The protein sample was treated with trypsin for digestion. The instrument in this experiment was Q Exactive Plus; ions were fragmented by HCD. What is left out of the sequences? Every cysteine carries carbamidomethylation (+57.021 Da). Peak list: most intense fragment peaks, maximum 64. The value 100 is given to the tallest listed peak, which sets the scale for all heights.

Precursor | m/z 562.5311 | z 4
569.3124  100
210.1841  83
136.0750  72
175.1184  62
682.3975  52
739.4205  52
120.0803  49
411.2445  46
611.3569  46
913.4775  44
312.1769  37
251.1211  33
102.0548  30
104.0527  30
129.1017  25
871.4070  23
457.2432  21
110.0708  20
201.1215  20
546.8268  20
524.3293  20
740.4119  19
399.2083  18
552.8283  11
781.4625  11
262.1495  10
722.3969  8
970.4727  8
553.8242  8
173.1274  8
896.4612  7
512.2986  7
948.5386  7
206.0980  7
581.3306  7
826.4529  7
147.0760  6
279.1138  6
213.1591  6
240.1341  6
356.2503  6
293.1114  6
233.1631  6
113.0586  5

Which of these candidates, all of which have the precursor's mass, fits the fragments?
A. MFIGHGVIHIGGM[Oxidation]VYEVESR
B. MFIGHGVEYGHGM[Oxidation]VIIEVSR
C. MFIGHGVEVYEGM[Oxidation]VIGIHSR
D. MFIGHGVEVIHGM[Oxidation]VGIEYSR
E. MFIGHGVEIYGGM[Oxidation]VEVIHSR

MFIGHGVEVYEGM[Oxidation]VIGIHSR, choice C. Tally of matched b and y ions: 3 for A, 4 for B, 10 for C, 5 for D and 8 for E.

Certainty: confident, 99%
Ion assignments: 175.12: y1; 262.15: y2; 399.21: y3; 512.30: y4; 569.31: y5; 682.40: y6; 781.46: y7; 279.11: b2; 871.41: b8; 970.47: b9; 251.12: a2; 213.16: internal-VI; 293.11: internal-YE; 102.05: immonium E; 104.05: immonium M; 110.07: immonium H; 120.08: immonium F; 136.08: immonium Y